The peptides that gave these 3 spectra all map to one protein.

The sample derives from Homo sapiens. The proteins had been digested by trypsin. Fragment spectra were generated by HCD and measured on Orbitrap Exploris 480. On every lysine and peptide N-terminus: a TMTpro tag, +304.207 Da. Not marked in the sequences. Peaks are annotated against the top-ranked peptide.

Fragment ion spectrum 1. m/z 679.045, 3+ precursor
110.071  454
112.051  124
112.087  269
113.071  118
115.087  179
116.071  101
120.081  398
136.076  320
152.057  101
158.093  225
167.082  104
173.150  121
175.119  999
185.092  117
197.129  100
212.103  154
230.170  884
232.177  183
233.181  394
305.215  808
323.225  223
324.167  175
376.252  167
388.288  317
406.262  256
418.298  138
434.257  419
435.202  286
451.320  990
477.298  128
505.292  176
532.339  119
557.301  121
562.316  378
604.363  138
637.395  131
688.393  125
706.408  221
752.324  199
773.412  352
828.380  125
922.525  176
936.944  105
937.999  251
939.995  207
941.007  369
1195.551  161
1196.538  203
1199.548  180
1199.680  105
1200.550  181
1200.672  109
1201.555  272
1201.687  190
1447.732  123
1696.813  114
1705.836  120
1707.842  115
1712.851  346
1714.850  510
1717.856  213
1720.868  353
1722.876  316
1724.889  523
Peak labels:
- 451.32: y1
- 637.40: y2
- 922.53: y5
- 434.26: b1
- 505.29: b2
- 562.32: b3
- 773.41: b5
- 557.30: b8^2+
- 406.26: a1
- 477.30: a2
- 112.09: imm. R-NH3
- 305.22: whole tag
ID: EAGPNPSRPTSWK [very high]

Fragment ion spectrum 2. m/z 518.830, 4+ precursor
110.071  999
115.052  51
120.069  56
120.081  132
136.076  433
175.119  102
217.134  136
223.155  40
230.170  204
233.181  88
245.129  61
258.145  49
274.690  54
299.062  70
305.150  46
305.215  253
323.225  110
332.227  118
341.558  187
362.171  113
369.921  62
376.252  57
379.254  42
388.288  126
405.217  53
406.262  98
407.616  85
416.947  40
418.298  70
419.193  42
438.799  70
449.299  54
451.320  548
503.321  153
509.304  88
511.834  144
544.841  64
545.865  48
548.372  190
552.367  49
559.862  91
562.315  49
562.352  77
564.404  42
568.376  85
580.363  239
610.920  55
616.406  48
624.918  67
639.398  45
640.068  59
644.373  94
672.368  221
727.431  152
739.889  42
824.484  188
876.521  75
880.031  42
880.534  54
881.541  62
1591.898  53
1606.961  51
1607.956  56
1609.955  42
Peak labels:
- 451.32: y1
- 580.36: y2
- 727.43: y3
- 824.48: y4
- 511.83: b3^2+
- 341.56: b3^3+
- 568.38: b4^2+
- 379.25: b4^3+
- 624.92: b5^2+
- 416.95: b5^3+
- 449.30: b6^3+
- 562.35: y2-H2O
- 438.80: b2-NH3^2+
- 503.32: b3-NH3^2+
- 559.86: b4-NH3^2+
- 616.41: b5-NH3^2+
- 120.08: imm. F
- 305.22: whole tag
ID: RKEILPFEK [very high]

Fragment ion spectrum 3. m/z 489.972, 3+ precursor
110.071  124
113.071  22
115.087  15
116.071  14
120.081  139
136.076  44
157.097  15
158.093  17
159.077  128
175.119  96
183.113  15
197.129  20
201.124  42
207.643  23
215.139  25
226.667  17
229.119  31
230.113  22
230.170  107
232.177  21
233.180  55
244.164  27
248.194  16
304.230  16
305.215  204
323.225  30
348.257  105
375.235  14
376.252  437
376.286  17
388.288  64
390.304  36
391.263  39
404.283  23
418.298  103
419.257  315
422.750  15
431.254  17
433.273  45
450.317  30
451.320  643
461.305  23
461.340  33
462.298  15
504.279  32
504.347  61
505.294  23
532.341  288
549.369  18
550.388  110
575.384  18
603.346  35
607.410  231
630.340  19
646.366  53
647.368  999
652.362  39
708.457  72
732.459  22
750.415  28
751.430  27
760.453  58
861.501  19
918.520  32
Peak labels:
- 451.32: y1
- 550.39: y2
- 607.41: y3
- 708.46: y4
- 419.26: b1
- 532.34: b2
- 647.37: b3
- 760.45: b4
- 861.50: b5
- 918.52: b6
- 630.34: b3-NH3
- 391.26: a1
- 504.35: a2
- 732.46: a4
- 157.10: GV internal
- 159.08: TG internal
- 197.13: IT-H2O internal
- 201.12: LD-CO internal
- 215.14: IT internal
- 229.12: LD internal
- 305.22: whole tag
ID: NLDITGVK [very high]

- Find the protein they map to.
  SAFB-like transcription modulator (SLTM, Q9NWH9).

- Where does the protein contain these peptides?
  NLDITGVK (38-45), RKEILPFEK (601-609), EAGPNPSRPTSWK (872-884).

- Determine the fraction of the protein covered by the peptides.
  The peptides include 30 of the 1034 residues of the protein (3%).